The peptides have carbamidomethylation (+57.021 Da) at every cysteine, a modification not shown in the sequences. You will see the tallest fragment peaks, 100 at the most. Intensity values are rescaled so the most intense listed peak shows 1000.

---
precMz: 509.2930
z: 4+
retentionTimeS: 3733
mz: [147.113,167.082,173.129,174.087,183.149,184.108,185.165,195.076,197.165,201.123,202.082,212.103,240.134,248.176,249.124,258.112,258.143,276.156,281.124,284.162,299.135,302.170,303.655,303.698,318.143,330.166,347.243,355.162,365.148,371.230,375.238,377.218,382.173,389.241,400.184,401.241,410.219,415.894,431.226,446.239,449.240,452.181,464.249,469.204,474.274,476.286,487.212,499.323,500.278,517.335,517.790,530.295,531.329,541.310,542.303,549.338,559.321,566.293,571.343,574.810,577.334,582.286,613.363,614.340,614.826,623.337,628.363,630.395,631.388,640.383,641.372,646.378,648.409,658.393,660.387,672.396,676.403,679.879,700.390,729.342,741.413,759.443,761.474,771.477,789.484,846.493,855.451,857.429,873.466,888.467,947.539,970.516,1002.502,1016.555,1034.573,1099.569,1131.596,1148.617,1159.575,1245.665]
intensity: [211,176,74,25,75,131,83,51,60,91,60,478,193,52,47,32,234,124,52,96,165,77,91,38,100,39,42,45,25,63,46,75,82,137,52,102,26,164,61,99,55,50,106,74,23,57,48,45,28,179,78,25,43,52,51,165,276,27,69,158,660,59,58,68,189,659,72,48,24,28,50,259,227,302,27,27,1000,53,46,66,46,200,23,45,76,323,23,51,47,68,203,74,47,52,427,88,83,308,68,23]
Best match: KFTSIVLPNSTSIEKIEK
How sure: firm, 99%
Next best: none close
Monoisotopic mass: 2033.1409 Da
Mass error: +1.0 ppm
Intensity explained: 75%
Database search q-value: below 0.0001
Protein match: ATP-dependent zinc metalloprotease FtsH (ftsH, A0AAX1K1F0)
Location: 97-114
Organism: Streptococcus mutans
Observed mass: 2033.143 Da
Order taken from the database: K1-T3, S12-I13
Annotated peaks:
147.113,y1
173.129,internal SI-28
174.087,internal NS-28
184.108,internal PN-28
201.123,internal SI
202.082,internal NS
212.103,internal PN
248.176,a2
249.124,internal FT
258.143,y2-18
276.156,y2
281.124,internal PNS-18
284.162,internal TSI-18
299.135,internal PNS
302.170,internal TSI
330.166,internal SIE
371.230,y3-18
377.218,b3
389.241,y3
400.184,internal PNST
401.241,internal TSIV
415.894,y11(3+)
446.239,b4-18
449.240,internal FTSI
464.249,b4
474.274,y8(2+)
487.212,internal PNSTS
499.323,y4-18
517.335,y4
517.790,y9(2+)
549.338,a5
559.321,b5-18
566.293,y10-17(2+)
574.810,y10(2+)
577.334,b5
614.826,y11-17(2+)
623.337,y11(2+)
628.363,y5-18
646.378,y5
648.409,a6
658.393,b6-18
676.403,b6
679.879,y12(2+)
771.477,b7-18
789.484,b7
846.493,y7
947.539,y8
1016.555,y9-18
1034.573,y9
1131.596,y10-17
1148.617,y10
1245.665,y11

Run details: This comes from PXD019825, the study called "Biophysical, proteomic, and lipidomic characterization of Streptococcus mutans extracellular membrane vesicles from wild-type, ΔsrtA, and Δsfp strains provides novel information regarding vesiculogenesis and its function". The sample derives from Streptococcus mutans serotype C. For digestion, trypsin was used. The peptides were measured on Q Exactive HF.